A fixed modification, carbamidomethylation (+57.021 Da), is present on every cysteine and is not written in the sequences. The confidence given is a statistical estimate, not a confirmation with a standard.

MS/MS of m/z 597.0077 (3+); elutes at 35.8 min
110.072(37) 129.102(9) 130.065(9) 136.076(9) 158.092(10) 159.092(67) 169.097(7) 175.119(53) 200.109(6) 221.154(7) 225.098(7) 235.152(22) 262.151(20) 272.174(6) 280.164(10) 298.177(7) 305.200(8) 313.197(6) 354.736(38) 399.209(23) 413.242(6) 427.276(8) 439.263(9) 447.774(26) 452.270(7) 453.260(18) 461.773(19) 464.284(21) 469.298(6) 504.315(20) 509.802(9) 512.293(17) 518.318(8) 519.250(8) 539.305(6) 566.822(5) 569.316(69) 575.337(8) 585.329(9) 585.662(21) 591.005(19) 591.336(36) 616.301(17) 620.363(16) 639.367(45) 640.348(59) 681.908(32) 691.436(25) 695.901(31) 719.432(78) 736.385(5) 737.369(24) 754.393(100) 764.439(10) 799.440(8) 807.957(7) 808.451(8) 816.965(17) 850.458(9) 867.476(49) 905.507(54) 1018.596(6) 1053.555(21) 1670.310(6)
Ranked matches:
  GVRRPAVWLNAGIHSR [99%]
Mods: none
Formula: C79H129N29O19
Calculated monoisotopic mass: 1788.0020 Da
Intensity explained: 77%
Cleavages seen: 12 of 15
Protein: Carboxypeptidase A4 (CPA4, Q9UI42)
Protein positions: 168-183
Organism: Homo sapiens
Observed mass: 1788.001 Da
Order taken from the database: G1-V2, P5-V7
Peak annotations: 110.072 (imm(H)); 129.102 (a2); 158.092 (y1-NH3); 159.092 (imm(W)); 169.097 (int. PA); 175.119 (y1); 200.109 (y3 2+); 225.098 (int. HS); 235.152 (b4 2+); 262.151 (y2); 313.197 (b3); 399.209 (y3); 452.270 (b4-NH3); 453.260 (b8-NH3 2+); 461.773 (b8 2+); 469.298 (b4); 509.802 (b9-NH3 2+); 512.293 (y4); 518.318 (b9 2+); 566.822 (b10-NH3 2+); 569.316 (y5); 575.337 (b10 2+); 591.005 (prec-H2O 3+); 591.336 (prec-NH3 3+); 620.363 (b6-NH3); 639.367 (b12 2+); 640.348 (y6); 695.901 (b13 2+); 719.432 (b7-NH3); 736.385 (y7-H2O); 737.369 (y7-NH3); 754.393 (y7); 764.439 (b14 2+); 799.440 (b15-NH3 2+); 807.957 (b15 2+); 808.451 (y14-NH3 2+); 816.965 (y14 2+); 850.458 (y8-NH3); 867.476 (y8); 905.507 (b8-NH3); 1018.596 (b9-NH3); 1053.555 (y9)

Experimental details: Sample organism: Homo sapiens. Proteins were subjected to digestion with trypsin. The experiment used HCD for fragmentation.